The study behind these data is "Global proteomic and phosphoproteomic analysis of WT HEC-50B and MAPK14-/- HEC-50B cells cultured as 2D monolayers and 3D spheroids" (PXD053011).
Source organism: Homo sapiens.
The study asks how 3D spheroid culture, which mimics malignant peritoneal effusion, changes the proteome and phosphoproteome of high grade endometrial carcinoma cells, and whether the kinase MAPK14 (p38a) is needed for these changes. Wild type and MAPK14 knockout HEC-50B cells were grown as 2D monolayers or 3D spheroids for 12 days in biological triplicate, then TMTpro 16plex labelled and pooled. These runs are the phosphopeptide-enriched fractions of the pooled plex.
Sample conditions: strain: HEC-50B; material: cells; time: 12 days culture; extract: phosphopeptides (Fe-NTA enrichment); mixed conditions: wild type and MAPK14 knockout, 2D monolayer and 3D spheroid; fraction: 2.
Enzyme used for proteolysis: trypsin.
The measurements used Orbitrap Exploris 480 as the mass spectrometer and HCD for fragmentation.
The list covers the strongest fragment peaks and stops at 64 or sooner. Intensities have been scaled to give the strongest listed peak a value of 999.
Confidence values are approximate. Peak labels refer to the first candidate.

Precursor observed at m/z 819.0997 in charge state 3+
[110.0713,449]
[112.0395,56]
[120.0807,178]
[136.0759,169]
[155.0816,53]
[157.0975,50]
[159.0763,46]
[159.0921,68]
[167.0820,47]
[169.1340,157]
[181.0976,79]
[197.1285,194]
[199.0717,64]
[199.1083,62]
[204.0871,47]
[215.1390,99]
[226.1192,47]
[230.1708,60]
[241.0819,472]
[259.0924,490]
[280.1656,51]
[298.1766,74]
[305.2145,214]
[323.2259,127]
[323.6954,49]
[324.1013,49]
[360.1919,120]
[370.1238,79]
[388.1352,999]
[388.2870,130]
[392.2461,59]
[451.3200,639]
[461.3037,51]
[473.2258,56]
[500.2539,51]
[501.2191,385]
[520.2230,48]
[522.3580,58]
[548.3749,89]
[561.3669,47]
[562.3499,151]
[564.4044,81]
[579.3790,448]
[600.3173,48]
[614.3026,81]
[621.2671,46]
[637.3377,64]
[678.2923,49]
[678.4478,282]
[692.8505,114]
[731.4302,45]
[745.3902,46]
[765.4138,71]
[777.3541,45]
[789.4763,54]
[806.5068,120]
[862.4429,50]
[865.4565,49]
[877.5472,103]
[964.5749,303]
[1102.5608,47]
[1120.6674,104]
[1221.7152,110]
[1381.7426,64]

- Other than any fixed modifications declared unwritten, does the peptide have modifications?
  Yes (acetylation on the N-terminus, carbamidomethylation on C10 and a TMTpro tag on K19).

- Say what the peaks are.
  451.3200 (y1), 579.3790 (y2), 678.4478 (y3), 806.5068 (y4), 877.5472 (y5), 964.5749 (y6), 1120.6674 (y8), 1221.7152 (y9), 1381.7426 (y10), 259.0924 (b2), 388.1352 (b3), 501.2191 (b4), 614.3026 (b5), 561.3669 (y2-H2O), 562.3499 (y2-NH3), 789.4763 (y4-NH3), 241.0819 (b2-H2O), 370.1238 (b3-H2O), 473.2258 (a4), 157.0975 (internal GV), 159.0763 (internal TG), 169.1340 (internal PV-CO), 181.0976 (internal TP-H2O), 197.1285 (internal PV), 199.1083 (internal TP), 215.1390 (internal IT), 280.1656 (internal TPV-H2O), 298.1766 (internal TPV), 324.1013 (internal YC[Carbamidomethyl]), 360.1919 (internal PVY), 520.2230 (internal PVYC[Carbamidomethyl]), 621.2671 (internal PVYC[Carbamidomethyl]T), 678.2923 (internal PVYC[Carbamidomethyl]TG), 136.0759 (Y immonium), 305.2145 (intact tag)

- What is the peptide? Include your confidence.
  [Acetyl]-SEEIITPVYC[Carbamidomethyl]TGVSAQVQK[TMTpro]
Probability correct: 99%